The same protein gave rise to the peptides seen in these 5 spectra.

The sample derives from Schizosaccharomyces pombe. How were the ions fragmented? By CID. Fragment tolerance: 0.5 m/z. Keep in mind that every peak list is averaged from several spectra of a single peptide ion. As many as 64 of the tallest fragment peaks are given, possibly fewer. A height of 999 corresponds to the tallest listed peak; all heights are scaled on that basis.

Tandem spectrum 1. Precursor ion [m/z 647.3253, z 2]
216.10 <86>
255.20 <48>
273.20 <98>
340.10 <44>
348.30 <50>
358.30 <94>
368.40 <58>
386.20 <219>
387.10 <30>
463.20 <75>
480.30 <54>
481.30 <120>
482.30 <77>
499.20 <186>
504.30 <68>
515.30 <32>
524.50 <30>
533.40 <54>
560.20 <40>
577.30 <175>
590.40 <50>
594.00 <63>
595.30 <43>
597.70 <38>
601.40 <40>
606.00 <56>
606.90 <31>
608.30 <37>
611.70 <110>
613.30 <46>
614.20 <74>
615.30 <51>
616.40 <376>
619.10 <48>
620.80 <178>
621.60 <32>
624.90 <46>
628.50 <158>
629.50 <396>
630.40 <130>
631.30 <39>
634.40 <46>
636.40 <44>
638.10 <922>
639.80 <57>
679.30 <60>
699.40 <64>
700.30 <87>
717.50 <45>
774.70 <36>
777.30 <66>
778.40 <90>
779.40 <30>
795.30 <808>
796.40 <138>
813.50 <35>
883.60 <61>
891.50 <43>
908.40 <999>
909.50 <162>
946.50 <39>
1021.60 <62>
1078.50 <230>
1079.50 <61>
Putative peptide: NTGIIFANDSNK
Probability: 99%
Close rivals: none close
Peak identities:
908.40: y(8)+
638.10: parent-H2O++
795.30: y(7)+
1078.50: y(10)+
386.20: b(4)+
499.20: b(5)+
577.30: y(5)+
909.50: y(8)+ iso1
796.40: y(7)+ iso1
481.30: b(5)-H2O+
273.20: b(3)+
358.30: a(4)+
778.40: y(7)-NH3+
700.30: b(7)-NH3+
216.10: b(2)+
463.20: y(4)+
777.30: y(7)-H2O+
699.40: b(7)-H2O+
1021.60: y(9)+
1079.50: y(10)+ iso1
590.40: y(11)++
348.30: y(3)+
255.20: b(3)-H2O+
717.50: b(7)+
891.50: y(8)-NH3+
560.20: y(5)-NH3+
946.50: b(9)+
813.50: b(8)-H2O+
779.40: y(7)-NH3+ iso1
387.10: b(4)+ iso1

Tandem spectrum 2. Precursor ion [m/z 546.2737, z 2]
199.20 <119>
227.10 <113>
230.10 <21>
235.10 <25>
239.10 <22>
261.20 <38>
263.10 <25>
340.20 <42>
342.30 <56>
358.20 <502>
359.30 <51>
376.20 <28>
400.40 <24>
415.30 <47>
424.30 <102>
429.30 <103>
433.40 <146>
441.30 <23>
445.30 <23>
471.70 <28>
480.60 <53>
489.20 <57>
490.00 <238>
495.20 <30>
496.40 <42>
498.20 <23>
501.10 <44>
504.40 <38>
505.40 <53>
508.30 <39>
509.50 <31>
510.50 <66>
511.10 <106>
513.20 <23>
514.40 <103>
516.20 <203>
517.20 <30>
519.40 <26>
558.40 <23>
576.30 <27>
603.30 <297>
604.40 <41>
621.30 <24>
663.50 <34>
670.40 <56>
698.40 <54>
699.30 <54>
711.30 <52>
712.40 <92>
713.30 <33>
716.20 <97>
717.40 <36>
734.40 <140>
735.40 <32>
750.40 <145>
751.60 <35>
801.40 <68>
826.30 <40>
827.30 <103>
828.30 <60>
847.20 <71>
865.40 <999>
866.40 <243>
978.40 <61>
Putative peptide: ILDM[+15.9949]SSAPGGK
Probability: 99%
Close rivals: none close
Peak identities:
865.40: y(9)+
358.20: y(4)+
603.30: y(7)+
866.40: y(9)+ iso1
490.00: y(10)++
516.20: y(6)+
433.40: y(9)++
750.40: y(8)+
734.40: b(7)+
199.20: a(2)+
227.10: b(2)+
429.30: y(5)+
424.30: y(9)-H2O++
716.20: b(7)-H2O+
978.40: y(10)+
489.20: b(4)+
342.30: b(3)+
359.30: y(4)+ iso1
340.20: y(4)-H2O+
604.40: y(7)+ iso1
261.20: y(3)+
751.60: y(8)+ iso1
735.40: b(7)+ iso1
517.20: y(6)+ iso1
576.30: b(5)+
498.20: y(6)-H2O+
558.40: b(5)-H2O+

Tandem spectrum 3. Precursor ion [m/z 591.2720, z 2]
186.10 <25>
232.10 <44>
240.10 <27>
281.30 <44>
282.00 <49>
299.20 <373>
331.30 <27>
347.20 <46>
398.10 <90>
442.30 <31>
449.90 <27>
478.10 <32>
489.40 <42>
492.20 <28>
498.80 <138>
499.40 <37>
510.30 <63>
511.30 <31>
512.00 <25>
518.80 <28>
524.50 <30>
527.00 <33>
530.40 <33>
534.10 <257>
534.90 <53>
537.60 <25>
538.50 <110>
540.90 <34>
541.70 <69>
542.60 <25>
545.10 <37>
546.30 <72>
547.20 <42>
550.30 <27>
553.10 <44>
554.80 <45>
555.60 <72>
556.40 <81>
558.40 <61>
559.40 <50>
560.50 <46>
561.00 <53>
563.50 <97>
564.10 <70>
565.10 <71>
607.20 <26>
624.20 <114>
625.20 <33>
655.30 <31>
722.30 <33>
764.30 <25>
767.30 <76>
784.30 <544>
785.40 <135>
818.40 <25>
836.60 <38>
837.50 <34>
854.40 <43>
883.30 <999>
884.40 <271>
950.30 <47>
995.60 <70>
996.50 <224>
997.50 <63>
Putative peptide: NAIVC[+57.0215]NYDGR
Probability: 99%
Close rivals: none close
Peak identities:
883.30: y(7)+
784.30: y(6)+
299.20: b(3)+
884.40: y(7)+ iso1
534.10: y(9)++
996.50: y(8)+
498.80: y(8)++
785.40: y(6)+ iso1
624.20: y(5)+
398.10: b(4)+
767.30: y(6)-NH3+
510.30: y(4)+
997.50: y(8)+ iso1
558.40: b(5)+
950.30: b(8)+
347.20: y(3)+
232.10: y(2)+
281.30: b(3)-H2O+
625.20: y(5)+ iso1
655.30: b(6)-NH3+
492.20: y(4)-H2O+
818.40: b(7)-NH3+
186.10: b(2)+

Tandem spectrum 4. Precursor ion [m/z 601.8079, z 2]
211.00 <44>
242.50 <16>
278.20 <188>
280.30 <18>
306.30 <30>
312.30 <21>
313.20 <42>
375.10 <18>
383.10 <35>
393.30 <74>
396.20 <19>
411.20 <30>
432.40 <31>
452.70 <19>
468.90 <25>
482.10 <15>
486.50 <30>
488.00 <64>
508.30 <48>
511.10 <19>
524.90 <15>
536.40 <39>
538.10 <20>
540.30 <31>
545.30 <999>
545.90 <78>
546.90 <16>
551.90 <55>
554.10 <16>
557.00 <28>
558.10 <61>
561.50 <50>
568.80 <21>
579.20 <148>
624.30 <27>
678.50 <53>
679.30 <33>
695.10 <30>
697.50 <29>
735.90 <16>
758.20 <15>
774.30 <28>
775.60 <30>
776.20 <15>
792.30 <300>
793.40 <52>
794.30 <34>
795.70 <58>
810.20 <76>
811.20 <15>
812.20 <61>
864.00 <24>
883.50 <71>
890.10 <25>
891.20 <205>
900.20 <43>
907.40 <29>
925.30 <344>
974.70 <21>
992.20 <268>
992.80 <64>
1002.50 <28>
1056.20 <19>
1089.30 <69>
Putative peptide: IPTVNVADDMK
Probability: 99%
Close rivals: none close
Peak identities:
545.30: y(10)++
925.30: b(9)+
792.30: y(7)+
992.20: y(9)+
891.20: y(8)+
278.20: y(2)+
579.20: y(5)+
211.00: b(2)+
383.10: a(4)+
411.20: b(4)+
907.40: b(9)-H2O+
774.30: y(7)-H2O+
624.30: b(6)+
312.30: b(3)+

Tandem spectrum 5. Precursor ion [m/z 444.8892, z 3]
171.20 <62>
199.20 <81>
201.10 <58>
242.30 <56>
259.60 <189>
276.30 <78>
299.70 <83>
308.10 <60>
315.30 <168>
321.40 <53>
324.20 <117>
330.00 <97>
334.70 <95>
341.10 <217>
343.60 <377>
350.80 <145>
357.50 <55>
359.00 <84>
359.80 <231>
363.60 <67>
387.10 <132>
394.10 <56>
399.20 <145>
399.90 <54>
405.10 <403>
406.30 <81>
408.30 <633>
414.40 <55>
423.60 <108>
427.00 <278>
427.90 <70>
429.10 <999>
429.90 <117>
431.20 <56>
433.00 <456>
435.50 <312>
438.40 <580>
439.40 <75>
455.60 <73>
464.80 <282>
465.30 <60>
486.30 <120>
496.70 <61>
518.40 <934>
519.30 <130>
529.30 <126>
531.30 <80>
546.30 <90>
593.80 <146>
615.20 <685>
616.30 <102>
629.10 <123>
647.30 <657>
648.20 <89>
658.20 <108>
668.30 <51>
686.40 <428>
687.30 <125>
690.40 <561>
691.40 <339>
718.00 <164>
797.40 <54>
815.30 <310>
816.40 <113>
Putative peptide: KLDEEAELEEK
Probability: 99%
Close rivals: none close
Peak identities:
518.40: y(4)+
615.20: b(5)+
647.30: y(5)+
408.30: b(7)++
686.40: b(6)+
405.10: y(3)+
343.60: b(6)++
815.30: b(7)+
464.80: b(8)++
359.80: y(6)++
259.60: y(4)++
593.80: b(10)++ or y(10)-H2O++
399.20: b(7)-H2O++
350.80: y(6)-H2O++
387.10: y(3)-H2O+
519.30: y(4)+ iso1
529.30: b(9)++
687.30: b(6)+ iso1
486.30: b(4)+
324.20: y(5)++
816.40: b(7)+ iso1
616.30: b(5)+ iso1
334.70: b(6)-H2O++
546.30: y(9)++
648.20: y(5)+ iso1
406.30: y(3)+ iso1
308.10: b(5)++
668.30: b(6)-H2O+

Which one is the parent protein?
25S rRNA (cytosine-C(5))-methyltransferase nop2 (nop2, O94268).

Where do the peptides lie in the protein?
KLDEEAELEEK (144-154), ILDMSSAPGGK (343-353), NTGIIFANDSNK (363-374), NAIVCNYDGR (391-400), IPTVNVADDMK (548-558).

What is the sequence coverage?
55 of 608 residues covered (9%).